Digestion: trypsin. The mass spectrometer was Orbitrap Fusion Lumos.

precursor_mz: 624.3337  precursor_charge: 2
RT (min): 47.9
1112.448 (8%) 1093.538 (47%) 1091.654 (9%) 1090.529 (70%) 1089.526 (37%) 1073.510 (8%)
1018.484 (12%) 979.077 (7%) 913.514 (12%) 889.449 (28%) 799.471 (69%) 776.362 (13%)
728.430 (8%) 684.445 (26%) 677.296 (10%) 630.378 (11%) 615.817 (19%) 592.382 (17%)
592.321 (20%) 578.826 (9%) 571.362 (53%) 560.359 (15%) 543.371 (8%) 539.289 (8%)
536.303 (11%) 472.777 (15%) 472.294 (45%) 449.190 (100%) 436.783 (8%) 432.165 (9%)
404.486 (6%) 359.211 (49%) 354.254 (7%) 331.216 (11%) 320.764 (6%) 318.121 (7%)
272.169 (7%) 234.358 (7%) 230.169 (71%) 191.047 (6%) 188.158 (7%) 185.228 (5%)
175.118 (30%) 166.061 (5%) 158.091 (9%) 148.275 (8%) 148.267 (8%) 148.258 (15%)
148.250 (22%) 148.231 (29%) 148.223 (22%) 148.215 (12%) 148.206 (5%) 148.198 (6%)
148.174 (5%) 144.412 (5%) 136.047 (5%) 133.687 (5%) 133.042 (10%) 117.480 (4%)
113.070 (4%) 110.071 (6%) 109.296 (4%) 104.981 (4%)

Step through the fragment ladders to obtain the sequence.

The neutral mass of the precursor (m/z 624.3337, 2+) is 1246.653 Da.

Reading from the C-terminal end, the y series starts at water plus a proton (19.018):
y1 175.118: +156.100 = R
y3 449.190: +274.072 = a gap (could be C(+57.02) + N, in either order)
y5 677.296: +228.106 = a gap (could be D + L/I, or E + V, or M + P, in either order)
y6 776.362: +99.066 = V
y7 889.449: +113.087 = L/I
What is left from the last y ion to MH+: 358.21 = E with the terminal +229.16

b series, N-terminal residue first, counted from a proton (1.007):
b1 359.211: +358.204 = E with the terminal +229.16
b2 472.294: +113.083 = L/I
b3 571.362: +99.068 = V
b4 684.445: +113.083 = L/I
b5 799.471: +115.026 = D
b6 913.514: +114.043 = N
From the final b ion to the full peptide (MH+, water subtracted): 316.14 = a gap (could be C(+57.02) + R, in either order)

b 913.514 plus y 175.118 differs from the neutral mass plus two protons by 160.04 = C(+57.02)

The peptide assignment is [TMT6plex]-ELVLDNC[Carbamidomethyl]R, for which the calculated mass is 1246.654 Da. The masses do not tell L from I, so that choice is not read from the ladders.

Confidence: 99%
What each peak is:
133.042  Imm-C(cam)
158.091  y1-NH3
175.118  y1
230.169  whole tag
318.121  y2-NH3
331.216  a1
359.211  b1
432.165  y3-NH3
449.190  y3
472.294  b2
543.371  a3
571.362  b3
615.817  parent-NH3(2+)
677.296  y5
684.445  b4
776.362  y6
799.471  b5
889.449  y7
913.514  b6